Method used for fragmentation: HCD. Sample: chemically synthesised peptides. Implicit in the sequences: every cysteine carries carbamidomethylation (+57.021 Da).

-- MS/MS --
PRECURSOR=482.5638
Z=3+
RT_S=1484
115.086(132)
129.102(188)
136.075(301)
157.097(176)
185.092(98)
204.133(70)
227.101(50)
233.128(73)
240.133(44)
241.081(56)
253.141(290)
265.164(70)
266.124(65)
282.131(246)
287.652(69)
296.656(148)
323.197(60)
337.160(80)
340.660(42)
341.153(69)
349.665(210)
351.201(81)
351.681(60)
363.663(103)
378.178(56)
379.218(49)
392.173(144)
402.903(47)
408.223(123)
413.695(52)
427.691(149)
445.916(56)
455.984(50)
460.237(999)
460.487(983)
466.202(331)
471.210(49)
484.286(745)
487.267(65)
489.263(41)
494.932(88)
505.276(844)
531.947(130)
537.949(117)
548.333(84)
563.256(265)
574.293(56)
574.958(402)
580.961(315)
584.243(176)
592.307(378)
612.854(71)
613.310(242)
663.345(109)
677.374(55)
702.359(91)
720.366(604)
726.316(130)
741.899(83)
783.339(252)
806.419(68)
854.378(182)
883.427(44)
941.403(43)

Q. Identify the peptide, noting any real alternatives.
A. GAHAEPYGASPGFGK
How sure: 99%

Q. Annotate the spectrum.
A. y1-H2O at 129.102, immonium Y at 136.075, int(SP-CO) at 157.097, int(SP) at 185.092, y2 at 204.133, int(EP) at 227.101, y5²⁺ at 253.141, b3 at 266.124, b6²⁺ at 282.131, y6-H2O²⁺ at 287.652, y6²⁺ at 296.656, b4 at 337.160, y3 at 351.201, y8-H2O²⁺ at 351.681, b7²⁺ at 363.663, b8²⁺ at 392.173, y4 at 408.223, b9²⁺ at 427.691, b5 at 466.202, b10²⁺ at 471.210, y5 at 505.276, b6 at 563.256, y6-H2O at 574.293, y6 at 592.307, y7 at 663.345, y8-H2O at 702.359, y8 at 720.366, b7 at 726.316, b8 at 783.339, b9 at 854.378, y9 at 883.427, b10 at 941.403

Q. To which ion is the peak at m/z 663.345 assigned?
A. That's y7 at m/z 663.345, in other words the last 7 residues (ASPGFGK), charge 1+.

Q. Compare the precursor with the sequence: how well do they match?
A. Calculation gives m/z 482.5651, hence an error of -2.7 ppm.